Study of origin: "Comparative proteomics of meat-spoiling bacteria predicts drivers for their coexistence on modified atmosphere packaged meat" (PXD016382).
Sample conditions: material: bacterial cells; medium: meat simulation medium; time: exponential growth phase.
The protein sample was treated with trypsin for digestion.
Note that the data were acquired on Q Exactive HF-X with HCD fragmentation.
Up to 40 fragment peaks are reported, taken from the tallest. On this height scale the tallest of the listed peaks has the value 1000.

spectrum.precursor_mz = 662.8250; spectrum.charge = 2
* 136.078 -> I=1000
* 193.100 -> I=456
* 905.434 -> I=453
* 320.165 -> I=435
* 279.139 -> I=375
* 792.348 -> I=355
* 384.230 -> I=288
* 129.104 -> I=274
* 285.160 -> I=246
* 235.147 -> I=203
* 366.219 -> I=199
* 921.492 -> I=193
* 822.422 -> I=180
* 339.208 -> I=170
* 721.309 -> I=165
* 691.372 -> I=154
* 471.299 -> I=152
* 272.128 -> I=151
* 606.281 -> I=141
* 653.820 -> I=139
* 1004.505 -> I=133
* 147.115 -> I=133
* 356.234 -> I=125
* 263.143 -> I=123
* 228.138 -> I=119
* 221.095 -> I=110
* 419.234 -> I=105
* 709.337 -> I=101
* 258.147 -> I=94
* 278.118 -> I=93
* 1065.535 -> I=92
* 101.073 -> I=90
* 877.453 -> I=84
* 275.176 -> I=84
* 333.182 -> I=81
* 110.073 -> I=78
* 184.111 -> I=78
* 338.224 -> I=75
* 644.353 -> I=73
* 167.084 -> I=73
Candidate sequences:
1. QMSTWSTDLQK (confidence 0.90)
Formula: C56H89N15O20S | Calculated monoisotopic mass: 1323.6129 Da | Protein's organism: Brochothrix thermosphacta | Measured neutral mass: 1323.635 Da | Residues the ladder does not order: Q1-M2, S3-T4, T7-L9
Fragment ions: [(129.104, "y1-H2O"), (721.309, "b6"), (691.372, "y6"), (653.820, "parent-H2O²⁺"), (147.115, "y1"), (258.147, "y2-NH3"), (1065.535, "y9"), (101.073, "a1"), (877.453, "y7"), (275.176, "y2")]
Further peaks fit a co-eluting peptide: GVYVLADSGEGEK [z=2] - b3 320.165, y3 333.182, b4 419.234, y6 606.281, y8 792.348, y9 905.434, y10 1004.505